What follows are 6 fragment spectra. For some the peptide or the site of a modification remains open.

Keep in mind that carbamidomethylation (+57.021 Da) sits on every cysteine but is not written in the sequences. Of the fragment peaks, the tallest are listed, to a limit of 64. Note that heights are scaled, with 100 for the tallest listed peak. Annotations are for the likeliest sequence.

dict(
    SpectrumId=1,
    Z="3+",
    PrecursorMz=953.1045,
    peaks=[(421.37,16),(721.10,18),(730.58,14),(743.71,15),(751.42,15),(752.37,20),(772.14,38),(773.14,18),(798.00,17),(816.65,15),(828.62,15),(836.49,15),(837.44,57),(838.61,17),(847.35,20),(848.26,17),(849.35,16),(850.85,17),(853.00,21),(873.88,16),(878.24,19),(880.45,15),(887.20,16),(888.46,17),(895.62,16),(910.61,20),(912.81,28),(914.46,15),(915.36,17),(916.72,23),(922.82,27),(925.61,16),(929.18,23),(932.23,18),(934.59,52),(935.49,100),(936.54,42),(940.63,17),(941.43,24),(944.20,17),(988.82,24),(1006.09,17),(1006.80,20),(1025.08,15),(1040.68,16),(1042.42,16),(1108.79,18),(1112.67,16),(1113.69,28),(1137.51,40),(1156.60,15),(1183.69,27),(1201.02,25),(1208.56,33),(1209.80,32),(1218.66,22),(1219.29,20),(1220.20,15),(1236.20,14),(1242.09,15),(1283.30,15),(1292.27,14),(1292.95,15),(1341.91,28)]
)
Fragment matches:
* 421.37 = y3 +FVR
* 751.42 = y6 +QMA
* 880.45 = y7 +E
* 1006.09 = y18^2
* 1156.60 = y21^2 +STL
* 1218.66 = b24^2
* 1292.27 = b25^2 +F
* 1341.91 = b26^2 +V
Rank 1: EASGTVSTLNTDGEDATQQAEQMAFVR via the M+1 peak (0.60)
Observed mass: 2856.292 Da (M+1 peak)

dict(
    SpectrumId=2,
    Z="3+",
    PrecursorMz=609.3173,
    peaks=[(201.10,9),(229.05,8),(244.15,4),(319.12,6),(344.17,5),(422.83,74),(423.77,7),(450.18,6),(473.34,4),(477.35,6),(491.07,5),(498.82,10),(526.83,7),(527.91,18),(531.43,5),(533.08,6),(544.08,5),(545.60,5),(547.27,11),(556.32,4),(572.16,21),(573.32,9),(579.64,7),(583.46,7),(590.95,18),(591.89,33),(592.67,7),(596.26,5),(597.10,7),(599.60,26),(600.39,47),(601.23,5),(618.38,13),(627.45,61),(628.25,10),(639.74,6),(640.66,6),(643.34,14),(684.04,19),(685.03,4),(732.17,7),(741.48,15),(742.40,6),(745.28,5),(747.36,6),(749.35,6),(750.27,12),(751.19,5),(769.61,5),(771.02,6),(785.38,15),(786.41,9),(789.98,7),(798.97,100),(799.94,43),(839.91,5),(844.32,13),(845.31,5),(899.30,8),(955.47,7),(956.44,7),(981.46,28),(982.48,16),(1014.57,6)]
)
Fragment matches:
* 547.27 = y5
* 618.38 = y6 +A
* 844.32 = y8 +PE
* 422.83 = y8^2
* 527.91 = y10^2 +PL
* 591.89 = y11^2 +K
* 627.45 = y12^2 +A
* 684.04 = y13^2 +L
* 741.48 = y14^2 +D
* 798.97 = y15^2 +D
* 229.05 = b2 +DI
* 344.17 = b3 +D
* 572.16 = b5 +DL
* 643.34 = b6 +A
* 981.46 = b9 +KPL
* 839.91 = b16^2
* 201.10 = a2 or y2-NH3
* 573.32 = b5 13C
* 845.31 = y8 13C
* 982.48 = b9 13C
Rank 1: DIDDLAKPLPEASQNAK via the M+1 peak (0.99)
Backbone bonds with an ion: 10 of 16; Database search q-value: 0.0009; Observed mass: 1824.930 Da (M+1 peak)

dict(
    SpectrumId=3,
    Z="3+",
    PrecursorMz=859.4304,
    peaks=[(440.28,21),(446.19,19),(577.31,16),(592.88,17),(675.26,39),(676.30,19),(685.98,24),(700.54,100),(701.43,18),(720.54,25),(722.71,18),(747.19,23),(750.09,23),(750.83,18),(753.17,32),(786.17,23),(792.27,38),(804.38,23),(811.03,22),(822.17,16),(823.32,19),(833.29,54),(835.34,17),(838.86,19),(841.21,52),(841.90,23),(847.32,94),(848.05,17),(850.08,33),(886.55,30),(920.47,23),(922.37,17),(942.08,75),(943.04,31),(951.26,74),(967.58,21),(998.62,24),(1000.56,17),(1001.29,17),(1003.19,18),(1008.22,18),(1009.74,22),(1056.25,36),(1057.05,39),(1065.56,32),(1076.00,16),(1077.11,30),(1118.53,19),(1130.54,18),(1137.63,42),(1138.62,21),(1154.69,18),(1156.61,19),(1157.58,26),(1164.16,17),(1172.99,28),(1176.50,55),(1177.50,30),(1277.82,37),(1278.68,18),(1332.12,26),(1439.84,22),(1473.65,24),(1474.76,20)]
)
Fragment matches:
* 446.19 = y4
* 577.31 = y5 +M
* 792.27 = y7 +NT
* 920.47 = y9 +GA
* 823.32 = y16^2
* 922.37 = y18^2 +TP
* 951.26 = y19^2 +G
* 675.26 = b6
* 833.29 = b8 +GT
* 1439.84 = b14
* 720.54 = b14^2
* 1172.99 = b23^2
* 998.62 = y20-H2O^2
* 848.05 = b17-H2O^2
* 676.30 = b6 13C
Rank 1: DALFDIGTPSPILVSEGANTMDVGR via the M+1 peak (0.90)
Backbone bonds with an ion: 10 of 24; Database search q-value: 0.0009; Observed mass: 2575.269 Da (M+1 peak)

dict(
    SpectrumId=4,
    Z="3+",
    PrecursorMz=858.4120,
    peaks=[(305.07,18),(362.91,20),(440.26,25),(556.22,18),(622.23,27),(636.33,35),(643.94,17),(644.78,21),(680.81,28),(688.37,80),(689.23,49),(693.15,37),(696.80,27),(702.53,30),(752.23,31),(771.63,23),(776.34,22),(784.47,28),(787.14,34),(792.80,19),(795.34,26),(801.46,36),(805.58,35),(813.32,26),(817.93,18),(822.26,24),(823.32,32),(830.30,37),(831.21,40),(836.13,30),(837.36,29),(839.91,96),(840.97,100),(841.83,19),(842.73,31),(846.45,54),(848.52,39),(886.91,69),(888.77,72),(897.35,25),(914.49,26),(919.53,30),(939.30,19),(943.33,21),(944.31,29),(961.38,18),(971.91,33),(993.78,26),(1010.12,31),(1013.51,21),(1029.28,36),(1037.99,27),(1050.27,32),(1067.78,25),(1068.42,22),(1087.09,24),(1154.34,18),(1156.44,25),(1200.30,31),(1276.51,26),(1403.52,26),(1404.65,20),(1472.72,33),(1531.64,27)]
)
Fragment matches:
* 688.37 = y6
* 801.46 = y7 +L
* 914.49 = y8 +L
* 636.33 = y11^2 +VQ(deam)Q
* 831.21 = y14^2 +TCE
* 1531.64 = b14
* 830.30 = b15^2 +Q
* 886.91 = b16^2 +L
* 943.33 = b17^2 +L
* 971.91 = b18^2 +G
* 1029.28 = b19^2 +N
* 1200.30 = b22^2 +NEV
* 784.47 = y7-NH3
* 440.26 = b5-H2O
* 1156.44 = b11-H2O
* 693.15 = b13-H2O^2
Rank 1: NSAGQEINVTCEVQ(deam)QLLGNNEVR (0.25); NSAGQEIN(deam)VTCEVQQLLGNNEVR (0.20); N(deam)SAGQEINVTCEVQQLLGNNEVR (0.10); NSAGQEINVTCEVQQ(deam)LLGNNEVR (0.10)
Localization is not certain.
Observed mass: 2572.214 Da

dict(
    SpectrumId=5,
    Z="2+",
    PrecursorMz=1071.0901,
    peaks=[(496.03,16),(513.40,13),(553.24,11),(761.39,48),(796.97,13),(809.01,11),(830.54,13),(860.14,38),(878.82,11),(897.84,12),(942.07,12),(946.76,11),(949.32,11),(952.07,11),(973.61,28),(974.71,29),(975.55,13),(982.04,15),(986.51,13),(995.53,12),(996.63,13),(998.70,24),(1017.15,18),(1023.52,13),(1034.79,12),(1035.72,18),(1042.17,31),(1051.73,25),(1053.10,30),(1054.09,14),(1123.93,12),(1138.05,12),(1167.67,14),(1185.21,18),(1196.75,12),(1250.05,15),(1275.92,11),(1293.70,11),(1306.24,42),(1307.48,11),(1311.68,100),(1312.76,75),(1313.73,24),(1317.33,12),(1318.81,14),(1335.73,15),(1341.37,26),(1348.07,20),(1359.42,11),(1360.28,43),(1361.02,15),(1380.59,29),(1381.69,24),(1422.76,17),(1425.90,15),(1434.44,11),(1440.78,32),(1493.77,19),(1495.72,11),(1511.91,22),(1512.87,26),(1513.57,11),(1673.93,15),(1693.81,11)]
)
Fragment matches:
* 761.39 = y7
* 973.61 = y9 +PD
* 1311.68 = y12 +PIK
* 1440.78 = y13 +E
* 1511.91 = y14 +A
* 830.54 = b9
* 1380.59 = b14
* 1493.77 = b15 +I
* 1693.81 = b17 +SI
* 1196.75 = y11-H2O
* 1293.70 = y12-H2O
* 1422.76 = y13-H2O
* 1312.76 = y12 13C
* 1381.69 = b14 13C
Rank 1: STAAEAVAEPIKPDISISLTK (0.80)
Observed mass: 2140.166 Da

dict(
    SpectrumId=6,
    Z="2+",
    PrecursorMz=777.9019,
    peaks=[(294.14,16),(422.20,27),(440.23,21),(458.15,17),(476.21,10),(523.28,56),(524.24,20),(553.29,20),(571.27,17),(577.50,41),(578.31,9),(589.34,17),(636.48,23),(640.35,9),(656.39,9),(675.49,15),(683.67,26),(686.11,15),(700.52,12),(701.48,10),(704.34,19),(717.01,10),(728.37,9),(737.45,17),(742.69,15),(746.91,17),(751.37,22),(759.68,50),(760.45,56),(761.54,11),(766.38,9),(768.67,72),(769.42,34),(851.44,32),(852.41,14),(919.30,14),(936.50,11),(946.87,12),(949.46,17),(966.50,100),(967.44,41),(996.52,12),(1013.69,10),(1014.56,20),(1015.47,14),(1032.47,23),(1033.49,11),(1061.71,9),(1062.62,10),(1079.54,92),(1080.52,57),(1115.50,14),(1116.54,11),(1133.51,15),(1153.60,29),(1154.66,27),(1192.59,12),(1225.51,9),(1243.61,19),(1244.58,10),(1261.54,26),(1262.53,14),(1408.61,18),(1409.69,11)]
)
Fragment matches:
* 294.14 = y2 +FK
* 422.20 = y3 +Q
* 523.28 = y4 +T
* 636.48 = y5 +L
* 737.45 = y6 +T
* 851.44 = y7 +N
* 966.50 = y8 +D
* 1079.54 = y9 +L
* 1192.59 = y10 +L
* 640.35 = y11^2 +S
* 476.21 = b5
* 589.34 = b6 +L
* 704.34 = b7 +D
* 919.30 = b9 +NT
* 1032.47 = b10 +L
* 1133.51 = b11 +T
* 1261.54 = b12 +Q
* 1408.61 = b13 +F
* 949.46 = y8-NH3
* 458.15 = b5-H2O
* 571.27 = b6-H2O
* 1014.56 = b10-H2O
* 1115.50 = b11-H2O
* 1243.61 = b12-H2O
* 768.67 = prec-H2O^2
* 524.24 = y4 13C
* 852.41 = y7 13C
* 967.44 = y8 13C
* 1033.49 = b10 13C
* 1080.52 = y9 13C
* 1262.53 = b12 13C
* 1409.69 = b13 13C
Rank 1: STSSLLDNTLTQFK (0.99)
Backbone bonds with an ion: 11 of 13; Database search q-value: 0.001; Observed mass: 1553.789 Da

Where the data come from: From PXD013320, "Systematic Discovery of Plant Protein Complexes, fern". Taxon: Ceratopteris richardii. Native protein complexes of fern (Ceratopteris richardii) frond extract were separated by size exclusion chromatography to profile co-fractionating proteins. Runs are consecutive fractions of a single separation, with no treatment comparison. Sample conditions: run type: fraction series; material: frond extract; extract: native extract, size exclusion chromatography. Protease: trypsin. The experiment used Orbitrap Fusion as its mass spectrometer. Expect fragment mass errors of up to 0.5 m/z.